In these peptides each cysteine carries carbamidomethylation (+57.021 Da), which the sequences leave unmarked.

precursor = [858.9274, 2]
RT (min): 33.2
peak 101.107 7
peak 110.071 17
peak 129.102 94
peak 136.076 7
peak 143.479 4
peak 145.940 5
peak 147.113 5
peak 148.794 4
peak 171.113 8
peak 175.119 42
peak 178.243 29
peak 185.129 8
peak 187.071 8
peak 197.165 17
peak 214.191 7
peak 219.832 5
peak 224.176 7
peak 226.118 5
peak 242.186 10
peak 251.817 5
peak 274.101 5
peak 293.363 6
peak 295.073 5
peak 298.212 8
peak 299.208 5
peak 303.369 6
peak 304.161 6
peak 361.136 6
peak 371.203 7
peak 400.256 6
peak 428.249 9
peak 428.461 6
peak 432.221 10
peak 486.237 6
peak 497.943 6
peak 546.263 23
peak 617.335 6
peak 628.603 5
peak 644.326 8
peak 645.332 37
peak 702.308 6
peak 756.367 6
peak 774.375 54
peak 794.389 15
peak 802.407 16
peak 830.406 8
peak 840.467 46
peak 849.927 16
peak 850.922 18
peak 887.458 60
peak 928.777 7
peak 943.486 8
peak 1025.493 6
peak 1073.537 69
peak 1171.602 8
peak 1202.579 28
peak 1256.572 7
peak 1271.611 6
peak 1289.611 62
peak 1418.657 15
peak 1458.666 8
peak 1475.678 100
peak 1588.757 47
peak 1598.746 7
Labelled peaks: 175.119: y1+ +R | 304.161: y2+ +E | 432.221: y3+ +Q | 546.263: y4+ +N | 645.332: y5+ +V | 774.375: y6+ +E | 887.458: y7+ +L | 1073.537: y8+ +W | 1202.579: y9+ +E | 1289.611: y10+ +S | 1418.657: y11+ +E | 1475.678: y12+ +G | 1588.757: y13+ +L | 242.186: b2+ +KL | 299.208: b3+ +G | 428.249: b4+ +E | 644.326: b6+ +SE | 830.406: b7+ +W | 943.486: b8+ +L | 1171.602: b10+ +EV | 756.367: y6-H2O+ | 1271.611: y10-H2O+ | 224.176: b2-H2O+ | 101.107: a1+ | 214.191: a2+ | 400.256: a4+ | 802.407: a7+ | 849.927: precursor-H2O++ | 171.113: internal LG | 187.071: internal GE | 274.101: internal GES
Proposed peptide: KLGESEWLEVNQER
Match probability: 0.99
Formula: C74H117N21O26
Precursor mass error: -4.4 ppm
Explained intensity: 64%
Neutral mass: 1715.840 Da
Order not shown by the fragments: none

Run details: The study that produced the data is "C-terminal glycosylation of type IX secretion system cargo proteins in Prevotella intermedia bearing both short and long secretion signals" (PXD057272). Species of origin: Prevotella intermedia ATCC 25611 = DSM 20706. Experimental condition: strain: ATCC 25611; medium: brain-heart infusion and tryptic soy broth with hemin, vitamin K and cysteine; time: 24 h growth. Cleaved with trypsin. MS used: Orbitrap Fusion Lumos.